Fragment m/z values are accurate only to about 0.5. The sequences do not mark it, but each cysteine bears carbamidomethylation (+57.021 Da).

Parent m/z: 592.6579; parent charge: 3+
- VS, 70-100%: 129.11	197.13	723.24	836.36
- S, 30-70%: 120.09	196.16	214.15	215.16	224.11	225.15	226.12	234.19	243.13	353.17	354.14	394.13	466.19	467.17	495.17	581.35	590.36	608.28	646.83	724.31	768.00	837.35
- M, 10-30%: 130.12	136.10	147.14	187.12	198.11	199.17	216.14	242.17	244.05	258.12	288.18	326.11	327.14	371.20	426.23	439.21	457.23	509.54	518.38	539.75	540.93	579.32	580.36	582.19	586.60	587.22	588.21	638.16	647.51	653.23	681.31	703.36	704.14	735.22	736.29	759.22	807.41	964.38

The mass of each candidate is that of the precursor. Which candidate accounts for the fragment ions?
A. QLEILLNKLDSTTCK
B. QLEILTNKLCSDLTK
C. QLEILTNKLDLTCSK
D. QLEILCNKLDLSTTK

Answer: C

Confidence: high
Labelled peaks:
mz,ion
129.11,y1-H2O
147.14,y1
214.15,a2
224.11,b2-H2O
234.19,y2
242.17,b2
353.17,b3-H2O
371.20,b3
394.13,y3
466.19,b4-H2O
495.17,y4
518.38,b9-H2O++
539.75,y9++
579.32,b5-H2O
586.60,parent-H2O+++
590.36,y10++
608.28,y5
646.83,y11++
681.31,b6-NH3
703.36,y12++
723.24,y6
724.31,y6 M+1
768.00,y13++
836.36,y7
837.35,y7 M+1
964.38,y8